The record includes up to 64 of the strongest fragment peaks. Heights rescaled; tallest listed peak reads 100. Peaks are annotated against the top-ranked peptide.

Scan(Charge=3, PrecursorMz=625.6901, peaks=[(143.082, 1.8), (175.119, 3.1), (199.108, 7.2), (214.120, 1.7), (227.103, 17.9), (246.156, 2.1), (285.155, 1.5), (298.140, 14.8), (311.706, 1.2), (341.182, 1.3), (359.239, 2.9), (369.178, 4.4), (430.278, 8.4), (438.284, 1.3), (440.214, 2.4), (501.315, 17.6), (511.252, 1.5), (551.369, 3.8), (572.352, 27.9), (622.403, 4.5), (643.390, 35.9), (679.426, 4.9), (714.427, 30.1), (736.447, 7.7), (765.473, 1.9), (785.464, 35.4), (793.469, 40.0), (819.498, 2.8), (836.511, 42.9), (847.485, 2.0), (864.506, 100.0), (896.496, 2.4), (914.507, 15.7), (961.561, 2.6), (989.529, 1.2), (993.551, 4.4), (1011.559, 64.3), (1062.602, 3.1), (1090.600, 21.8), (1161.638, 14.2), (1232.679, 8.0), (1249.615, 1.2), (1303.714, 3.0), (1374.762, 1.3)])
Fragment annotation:
y1 +R	175.119
y2 +A	246.156
y3 +L	359.239
y4 +A	430.278
y5 +A	501.315
y6 +A	572.352
y7 +A	643.390
y8 +A	714.427
y9 +A	785.464
y10 +E	914.507
y11 +P	1011.559
b4	438.284
b5 +L	551.369
b6 +A	622.403
b6++	311.706
b7 +G	679.426
b8 +G	736.447
b9 +G	793.469
b10 +A	864.506
b11 +P	961.561
b12 +E	1090.600
b13 +A	1161.638
b14 +A	1232.679
b15 +A	1303.714
b16 +A	1374.762
y10-H2O	896.496
y11-H2O	993.551
b10-NH3	847.485
a9	765.473
a10	836.511
a12	1062.602
AA internal	143.082
PE-CO internal	199.108
AAA internal	214.120
PE internal	227.103
AAAA internal	285.155
APE internal	298.140
APEA internal	369.178
PEAAA internal	440.214
PEAAAA internal	511.252
Likeliest peptide: RPALLAGGGAPEAAAAAALAR, probability 99%
Modifications: none
Bonds covered: 17 of 20
From protein: T-complex protein 1 subunit delta (LOC113497142, A0A7E5VVN0)
Order taken from the database: R1-L4

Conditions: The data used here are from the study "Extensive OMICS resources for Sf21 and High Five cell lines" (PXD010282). The study covers Spodoptera frugiperda and Trichoplusia ni. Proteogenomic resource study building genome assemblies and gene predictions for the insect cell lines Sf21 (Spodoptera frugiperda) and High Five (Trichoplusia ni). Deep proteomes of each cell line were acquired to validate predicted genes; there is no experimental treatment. Recorded for this sample: strain: High Five; material: cells; extract: tryptic peptides, high pH reversed-phase prefractionated; method: MaxQuant Andromeda peak list, HCD FTMS. Digest: trypsin. Fragment m/z values are singly charged equivalents where a charge could be assigned, and as recorded otherwise.